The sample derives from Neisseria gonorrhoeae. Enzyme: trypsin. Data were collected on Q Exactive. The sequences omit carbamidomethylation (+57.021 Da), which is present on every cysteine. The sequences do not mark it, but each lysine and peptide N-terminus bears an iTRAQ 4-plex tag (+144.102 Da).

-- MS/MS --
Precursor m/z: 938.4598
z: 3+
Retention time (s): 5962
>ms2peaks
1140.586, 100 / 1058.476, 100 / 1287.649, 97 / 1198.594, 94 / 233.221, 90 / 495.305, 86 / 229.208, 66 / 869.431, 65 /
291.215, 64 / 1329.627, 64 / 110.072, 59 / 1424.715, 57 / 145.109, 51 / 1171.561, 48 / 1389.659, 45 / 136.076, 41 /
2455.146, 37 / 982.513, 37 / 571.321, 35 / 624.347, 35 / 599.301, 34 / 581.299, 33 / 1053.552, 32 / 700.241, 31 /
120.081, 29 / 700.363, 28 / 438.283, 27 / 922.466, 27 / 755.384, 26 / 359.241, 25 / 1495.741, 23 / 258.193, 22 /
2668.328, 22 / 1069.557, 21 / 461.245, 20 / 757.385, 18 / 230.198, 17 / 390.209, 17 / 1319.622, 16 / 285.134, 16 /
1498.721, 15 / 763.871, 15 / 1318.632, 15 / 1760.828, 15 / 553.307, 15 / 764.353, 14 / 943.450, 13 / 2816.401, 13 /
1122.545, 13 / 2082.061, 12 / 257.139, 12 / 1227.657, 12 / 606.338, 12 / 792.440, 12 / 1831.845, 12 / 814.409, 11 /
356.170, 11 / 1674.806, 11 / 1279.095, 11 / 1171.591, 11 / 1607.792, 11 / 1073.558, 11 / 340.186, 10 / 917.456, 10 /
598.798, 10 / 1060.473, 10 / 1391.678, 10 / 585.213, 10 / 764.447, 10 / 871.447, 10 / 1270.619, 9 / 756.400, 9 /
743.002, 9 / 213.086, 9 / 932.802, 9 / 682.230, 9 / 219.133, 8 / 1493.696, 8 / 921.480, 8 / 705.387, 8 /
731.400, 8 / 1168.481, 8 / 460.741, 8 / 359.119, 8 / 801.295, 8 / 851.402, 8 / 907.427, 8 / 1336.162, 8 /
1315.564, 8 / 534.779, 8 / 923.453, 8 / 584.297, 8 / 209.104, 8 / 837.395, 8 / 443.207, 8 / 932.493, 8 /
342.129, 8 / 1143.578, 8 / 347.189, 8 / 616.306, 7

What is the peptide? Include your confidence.
ITPDEGGEDLFAHFSAINMEGFK (99%)

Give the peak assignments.
ion	m/z
y1	291.215
y2	438.283
y3	495.305
y4	624.347
y5	755.384
y6	869.431
y7	982.513
y8	1053.552
y9	1140.586
y10	1287.649
y11	1424.715
y12	1495.741
y21	2455.146
b1	258.193
b2	359.241
b4	571.321
b5	700.363
b6	757.385
b7	814.409
b8	943.450
b9	1058.476
b10	1171.561
b11	1318.632
b12	1389.659
b13++	763.871
b14++	837.395
b15	1760.828
b16	1831.845
y4-H2O	606.338
y10-NH3	1270.619
b4-H2O	553.307
b16-H2O++	907.427
a1	230.198
internal AH	209.104
internal PD	213.086
internal HF-CO	257.139
internal HF	285.134
internal PDE	342.129
internal FAH	356.170
internal DEGG	359.119
internal AHFS	443.207
internal PDEGGE	585.213
imm(H)	110.072
imm(F)	120.081
cleaved tag	145.109

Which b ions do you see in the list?
b1, b2, b4, b5, b6, b7, b8, b9, b10, b11, b12, b13, b14, b15 and b16.

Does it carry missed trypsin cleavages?
No site was missed.

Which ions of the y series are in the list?
y1, y2, y3, y4, y5, y6, y7, y8, y9, y10, y11, y12 and y21.

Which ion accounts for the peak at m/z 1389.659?
For m/z 1389.659, the assignment is b12: the first 12 residues (ITPDEGGEDLFA), charge 1+.